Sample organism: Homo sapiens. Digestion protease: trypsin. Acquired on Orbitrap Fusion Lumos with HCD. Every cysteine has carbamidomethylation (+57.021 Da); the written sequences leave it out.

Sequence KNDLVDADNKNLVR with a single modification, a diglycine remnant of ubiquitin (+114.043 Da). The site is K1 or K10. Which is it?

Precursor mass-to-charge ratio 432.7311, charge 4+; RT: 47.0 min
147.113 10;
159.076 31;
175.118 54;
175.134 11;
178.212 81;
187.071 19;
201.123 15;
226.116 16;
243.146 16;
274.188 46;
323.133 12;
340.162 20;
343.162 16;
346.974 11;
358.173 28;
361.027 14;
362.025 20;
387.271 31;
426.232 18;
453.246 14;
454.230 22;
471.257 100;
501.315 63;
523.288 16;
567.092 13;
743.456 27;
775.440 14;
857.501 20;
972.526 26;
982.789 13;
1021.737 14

Modification at K10 explains b3 at 358.173, b4 at 471.257 and y7 at 972.526; modification at K1 does not. The modification is located at K10, i.e. KNDLVDADNK(gg)NLVR.

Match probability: 0.99
Peak annotations: 471.257: b4; 501.315: y4; 175.118: y1; 274.188: y2; 387.271: y3; 159.076: int DA-28; 358.173: b3; 743.456: y5; 972.526: y7; 454.230: b4-17; 857.501: y6; 340.162: b3-18; 187.071: int DA; 243.146: b2; 226.116: b2-17; 343.162: int NDL; 453.246: b4-18